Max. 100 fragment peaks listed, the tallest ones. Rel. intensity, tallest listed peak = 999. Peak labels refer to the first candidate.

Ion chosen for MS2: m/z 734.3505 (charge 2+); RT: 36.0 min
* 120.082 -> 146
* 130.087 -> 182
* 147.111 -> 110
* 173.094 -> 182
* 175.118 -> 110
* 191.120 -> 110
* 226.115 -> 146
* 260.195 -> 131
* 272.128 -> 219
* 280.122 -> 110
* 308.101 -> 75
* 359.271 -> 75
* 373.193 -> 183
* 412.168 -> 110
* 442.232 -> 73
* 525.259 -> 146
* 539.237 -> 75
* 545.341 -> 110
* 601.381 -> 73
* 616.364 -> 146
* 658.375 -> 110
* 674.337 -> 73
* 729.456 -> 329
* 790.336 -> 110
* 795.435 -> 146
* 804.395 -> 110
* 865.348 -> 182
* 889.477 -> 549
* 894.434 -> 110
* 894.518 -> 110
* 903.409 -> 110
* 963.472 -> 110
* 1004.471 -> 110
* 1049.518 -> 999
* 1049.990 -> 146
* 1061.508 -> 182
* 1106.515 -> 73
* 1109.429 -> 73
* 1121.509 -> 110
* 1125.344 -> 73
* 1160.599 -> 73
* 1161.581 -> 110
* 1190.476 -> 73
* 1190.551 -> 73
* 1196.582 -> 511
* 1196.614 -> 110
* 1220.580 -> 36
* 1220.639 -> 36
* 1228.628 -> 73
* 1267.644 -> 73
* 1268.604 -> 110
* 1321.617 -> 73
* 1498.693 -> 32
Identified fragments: 147.111 (y1 +K); 260.195 (y2 +I); 359.271 (y3 +V); 616.364 (y5 +EQ); 729.456 (y6 +L); 889.477 (y7 +C(+57.02)); 1049.518 (y8 +C(+57.02)); 525.259 (y8^2); 1196.582 (y9 +F); 272.128 (b3 +EAA); 1109.429 (b9); 1321.617 (b11 +VI); 130.087 (y1-NH3); 1190.476 (b10-H2O); 173.094 (a2); 120.082 (imm(F))
Best match: EAAFC(+57.02)C(+57.02)LEQVIK
Confidence: high
Monoisotopic mass: 1466.6898 Da
Error: -2.3 ppm
Bond coverage: 8 of 11
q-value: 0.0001
Protein: Proteasome-associated protein (CEY00_Acc30310, A0A2R6PFE5)
Location: 1591-1602
Precursor neutral mass: 1466.686 Da
Residues the ladder does not order: E1-A3, E8-Q9

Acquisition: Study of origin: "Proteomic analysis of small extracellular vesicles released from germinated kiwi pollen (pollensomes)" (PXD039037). Species sampled: Actinidia chinensis. Experimental condition: material: extracellular vesicles from pollen; treatment: germinated pollen; medium: germination medium (10% sucrose, boric acid, calcium nitrate). The protease here was trypsin. Acquisition instrument: TripleTOF 6600.